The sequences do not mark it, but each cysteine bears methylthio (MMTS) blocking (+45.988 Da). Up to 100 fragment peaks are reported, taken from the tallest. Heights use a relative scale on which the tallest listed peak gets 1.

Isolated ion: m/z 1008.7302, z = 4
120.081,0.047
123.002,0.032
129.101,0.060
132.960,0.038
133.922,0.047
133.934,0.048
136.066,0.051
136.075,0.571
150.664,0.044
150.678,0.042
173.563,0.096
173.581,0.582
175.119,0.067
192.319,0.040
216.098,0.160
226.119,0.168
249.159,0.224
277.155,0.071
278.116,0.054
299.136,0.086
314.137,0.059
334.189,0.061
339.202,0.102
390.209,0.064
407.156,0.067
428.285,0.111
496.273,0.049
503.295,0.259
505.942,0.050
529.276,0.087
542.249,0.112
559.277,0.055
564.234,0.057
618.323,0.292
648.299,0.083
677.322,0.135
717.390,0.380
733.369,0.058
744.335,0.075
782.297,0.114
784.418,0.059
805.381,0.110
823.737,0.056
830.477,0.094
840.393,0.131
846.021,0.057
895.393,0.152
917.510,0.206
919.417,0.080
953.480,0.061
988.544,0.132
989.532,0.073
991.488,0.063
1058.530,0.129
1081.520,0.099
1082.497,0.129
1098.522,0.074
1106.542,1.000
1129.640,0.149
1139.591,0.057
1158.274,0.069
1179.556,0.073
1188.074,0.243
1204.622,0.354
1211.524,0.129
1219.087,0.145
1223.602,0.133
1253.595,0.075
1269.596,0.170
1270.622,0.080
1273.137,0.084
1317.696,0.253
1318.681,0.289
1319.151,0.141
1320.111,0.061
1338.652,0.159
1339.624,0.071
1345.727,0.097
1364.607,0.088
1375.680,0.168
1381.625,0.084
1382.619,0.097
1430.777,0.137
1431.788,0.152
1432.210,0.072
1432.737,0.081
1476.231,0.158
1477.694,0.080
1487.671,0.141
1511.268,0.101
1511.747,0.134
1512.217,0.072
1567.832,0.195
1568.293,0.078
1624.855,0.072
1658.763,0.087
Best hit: LYPSESYLQNYEVAYPDCSPVHLISEASLVDLNTR (prob. 0.99)
Precursor mass error: -1.3 ppm
Intensity explained: 50%
Backbone bonds with an ion: 21 of 34
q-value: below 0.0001
Organism: Mus musculus
Stretches of unproven order: L1-Y2, P3-S6, N10-E12, P16-V21, S25-E26, N33-T34
Annotation:
| m/z | ion |
|---|---|
| 136.075 | Y immonium |
| 175.119 | y1 |
| 216.098 | NT internal |
| 249.159 | a2 |
| 277.155 | b2 |
| 278.116 | NY internal |
| 314.137 | PSE internal |
| 334.189 | PVH internal |
| 390.209 | y3 |
| 407.156 | NYE internal |
| 503.295 | y4 |
| 564.234 | PSESY internal |
| 618.323 | y5 |
| 677.322 | b6 |
| 717.390 | y6 |
| 784.418 | y14++ |
| 830.477 | y7 |
| 840.393 | b7 |
| 917.510 | y8 |
| 953.480 | b8 |
| 988.544 | y9 |
| 991.488 | y18-H2O++ |
| 1081.520 | b9 |
| 1106.542 | y20++ |
| 1179.556 | y21-NH3++ |
| 1188.074 | y21++ |
| 1204.622 | y11 |
| 1223.602 | y22++ |
| 1273.137 | y23++ |
| 1317.696 | y12 |
| 1430.777 | y13 |
| 1431.788 | y13 isotope |
| 1487.671 | b12 |
| 1567.832 | y14 |

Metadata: The sample was prepared from Mus musculus. Recorded for this sample: material: lacrimal gland; strain: BALB/c; health: healthy control; time: 38 weeks of age; extract: urea lysate, S-Trap tryptic digest. Peptides were produced with trypsin as the protease. The fragmentation method was HCD, and the measurements were made on Orbitrap Fusion ETD.